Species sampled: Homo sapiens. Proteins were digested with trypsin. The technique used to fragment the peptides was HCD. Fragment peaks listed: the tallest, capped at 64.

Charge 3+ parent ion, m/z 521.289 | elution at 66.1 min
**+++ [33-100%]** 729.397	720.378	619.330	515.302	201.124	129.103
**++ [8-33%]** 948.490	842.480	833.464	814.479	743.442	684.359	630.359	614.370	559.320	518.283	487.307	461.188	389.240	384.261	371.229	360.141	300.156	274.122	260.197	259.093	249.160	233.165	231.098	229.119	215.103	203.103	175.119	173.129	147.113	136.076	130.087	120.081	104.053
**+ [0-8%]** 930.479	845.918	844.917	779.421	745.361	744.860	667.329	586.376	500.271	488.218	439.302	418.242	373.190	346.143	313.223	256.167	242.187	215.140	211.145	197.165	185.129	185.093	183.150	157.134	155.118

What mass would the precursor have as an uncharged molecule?
It comes to 1560.845 Da, via (m/z − 1.00728) × 3.

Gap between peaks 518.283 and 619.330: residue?
Spacing 101.047 -> threonine (T), residue mass 101.048.

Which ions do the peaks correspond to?
104.05 -> Imm-M, 129.10 -> y1-H2O, 130.09 -> y1-NH3, 147.11 -> y1, 157.13 -> int LA-CO, 185.09 -> int TT-H2O, 185.13 -> int LA, 201.12 -> int DI-CO, 203.10 -> int TT, 215.10 -> int VD, 215.14 -> int IT, 229.12 -> int DI, 231.10 -> int TE, 242.19 -> b2, 256.17 -> int LAA, 259.09 -> int EE, 260.20 -> y2, 274.12 -> int AAM, 313.22 -> b3, 346.14 -> int MVD, 360.14 -> int TEE, 371.23 -> y3-H2O, 373.19 -> int AAMV, 384.26 -> b4, 389.24 -> y3, 461.19 -> int TTEE, 487.31 -> a5, 500.27 -> y4-H2O, 515.30 -> b5, 518.28 -> y4, 586.38 -> a6, 614.37 -> b6, 619.33 -> y5, 720.38 -> y6, 729.40 -> b7, 833.46 -> y7, 842.48 -> b8, 930.48 -> y8-H2O, 948.49 -> y8

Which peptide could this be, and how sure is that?
KLAAMVDITTEELK (99%)

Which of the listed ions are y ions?
y1, y2, y3, y4, y5, y6, y7 and y8.

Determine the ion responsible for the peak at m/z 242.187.
The identity of the m/z 242.187 peak is b2: the first 2 residues (KL), charge 1+.

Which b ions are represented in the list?
b2, b3, b4, b5, b6, b7 and b8.

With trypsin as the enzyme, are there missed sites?
1 altogether: after K1.